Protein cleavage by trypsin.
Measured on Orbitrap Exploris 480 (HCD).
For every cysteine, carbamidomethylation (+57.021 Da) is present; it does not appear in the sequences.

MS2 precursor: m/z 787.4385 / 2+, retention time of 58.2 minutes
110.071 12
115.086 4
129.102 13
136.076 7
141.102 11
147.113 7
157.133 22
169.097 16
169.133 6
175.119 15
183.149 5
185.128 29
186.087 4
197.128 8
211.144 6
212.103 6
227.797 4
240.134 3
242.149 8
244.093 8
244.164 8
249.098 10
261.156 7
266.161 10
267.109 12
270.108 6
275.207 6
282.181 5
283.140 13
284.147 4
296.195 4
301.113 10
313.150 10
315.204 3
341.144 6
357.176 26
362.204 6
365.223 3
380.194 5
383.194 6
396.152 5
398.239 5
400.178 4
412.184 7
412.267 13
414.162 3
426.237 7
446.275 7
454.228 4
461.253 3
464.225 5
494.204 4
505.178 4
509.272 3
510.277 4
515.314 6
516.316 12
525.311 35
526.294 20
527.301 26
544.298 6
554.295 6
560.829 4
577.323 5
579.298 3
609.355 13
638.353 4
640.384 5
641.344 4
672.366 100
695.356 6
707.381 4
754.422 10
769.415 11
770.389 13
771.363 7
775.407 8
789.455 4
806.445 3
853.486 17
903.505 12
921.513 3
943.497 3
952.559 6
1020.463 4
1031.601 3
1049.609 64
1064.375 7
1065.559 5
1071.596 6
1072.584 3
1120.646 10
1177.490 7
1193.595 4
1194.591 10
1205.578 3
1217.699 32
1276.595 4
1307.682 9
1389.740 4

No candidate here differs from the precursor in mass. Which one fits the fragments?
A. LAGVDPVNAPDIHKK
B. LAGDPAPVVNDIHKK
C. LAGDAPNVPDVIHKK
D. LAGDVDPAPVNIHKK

B, which is LAGDPAPVVNDIHKK. Tally of matched b and y ions: 7 for A, 18 for B, 11 for C and 9 for D.

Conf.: 0.99
Interpreted peaks:
  110.07 immonium H
  129.10 y1-H2O
  147.11 y1
  157.13 a2
  185.13 b2
  242.15 b3
  244.09 internal AGD
  270.11 internal GDP
  275.21 y2
  296.20 internal PVV
  341.14 internal AGDP
  357.18 b4
  412.27 y3
  426.24 a5
  454.23 b5
  525.31 y9(2+)
  560.83 y10(2+)
  609.36 y11(2+)
  638.35 internal PVVNDI
  640.38 y5
  641.34 b13-H2O(2+)
  754.42 y6
  853.49 y7
  952.56 y8
  1031.60 y9-H2O
  1049.61 y9
  1120.65 y10
  1217.70 y11
  1389.74 y13